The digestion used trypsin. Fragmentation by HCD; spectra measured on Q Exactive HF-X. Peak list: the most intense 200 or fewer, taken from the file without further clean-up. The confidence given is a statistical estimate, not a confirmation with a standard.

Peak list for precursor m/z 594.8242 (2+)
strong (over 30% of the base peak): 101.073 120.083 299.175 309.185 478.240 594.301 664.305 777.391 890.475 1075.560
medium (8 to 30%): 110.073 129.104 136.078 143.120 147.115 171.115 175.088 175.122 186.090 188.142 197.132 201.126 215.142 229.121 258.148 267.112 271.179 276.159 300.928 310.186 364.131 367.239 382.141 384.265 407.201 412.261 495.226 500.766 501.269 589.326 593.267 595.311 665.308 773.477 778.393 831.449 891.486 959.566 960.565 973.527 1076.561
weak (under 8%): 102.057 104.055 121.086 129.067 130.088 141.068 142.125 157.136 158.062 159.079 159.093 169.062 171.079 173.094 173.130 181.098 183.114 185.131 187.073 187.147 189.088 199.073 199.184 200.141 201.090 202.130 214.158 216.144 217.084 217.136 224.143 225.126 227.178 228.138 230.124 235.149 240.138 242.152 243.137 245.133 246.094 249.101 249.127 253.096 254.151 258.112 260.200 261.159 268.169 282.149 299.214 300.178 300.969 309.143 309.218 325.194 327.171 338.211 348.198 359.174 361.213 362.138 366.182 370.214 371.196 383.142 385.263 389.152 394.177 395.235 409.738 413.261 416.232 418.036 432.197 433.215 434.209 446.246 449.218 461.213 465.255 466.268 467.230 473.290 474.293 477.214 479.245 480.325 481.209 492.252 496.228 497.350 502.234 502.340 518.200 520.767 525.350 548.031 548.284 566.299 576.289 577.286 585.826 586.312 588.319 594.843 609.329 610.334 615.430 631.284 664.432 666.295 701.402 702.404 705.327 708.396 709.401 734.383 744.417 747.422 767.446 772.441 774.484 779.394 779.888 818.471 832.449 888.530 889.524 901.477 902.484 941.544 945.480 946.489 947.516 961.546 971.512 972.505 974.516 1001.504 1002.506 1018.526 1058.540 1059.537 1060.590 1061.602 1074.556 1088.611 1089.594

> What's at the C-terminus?
K, lysine.

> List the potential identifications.
IGQLIADAMEK
Posterior probability: 0.99
Lower-ranked matches: none found

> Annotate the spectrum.
101.073: immonium Q
102.057: immonium E
104.055: immonium M
129.104: y1-H2O
130.088: y1-NH3
143.120: a2
147.115: y1
157.136: internal IA-CO
159.079: internal AD-CO
171.115: b2
185.131: internal IA
186.090: internal GQ
187.073: internal AD
199.184: internal LI-CO
214.158: internal QL-CO
227.178: internal LI
242.152: internal QL
258.112: internal ADA
258.148: y2-H2O
271.179: a3
276.159: y2
282.149: b3-NH3
299.175: b3
300.178: b3 isotope
371.196: internal IADA
384.265: a4
389.152: internal ADAM
395.235: b4-NH3
407.201: y3
412.261: b4
413.261: b4 isotope
461.213: y4-NH3
478.240: y4
479.245: y4 isotope
497.350: a5
500.766: y9-H2O++
501.269: y9-H2O++ isotope
525.350: b5
585.826: p-H2O++
586.312: p-NH3++
664.305: y6
665.308: y6 isotope
777.391: y7
778.393: y7 isotope
779.394: y7 2nd isotope
890.475: y8
891.486: y8 isotope
1001.504: y9-NH3
1002.506: y9-NH3 isotope
1058.540: y10-NH3
1059.537: y10-NH3 isotope
1075.560: y10
1076.561: y10 isotope

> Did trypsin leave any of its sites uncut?
There are none.

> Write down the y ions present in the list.
y1, y2, y3, y4, y6, y7, y8 and y10.

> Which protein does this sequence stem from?
Chaperonin GroEL (groL, A0AAW9JW03, Carnobacterium maltaromaticum), residues 156 to 166; the same sequence is also encoded elsewhere (other genes: 1).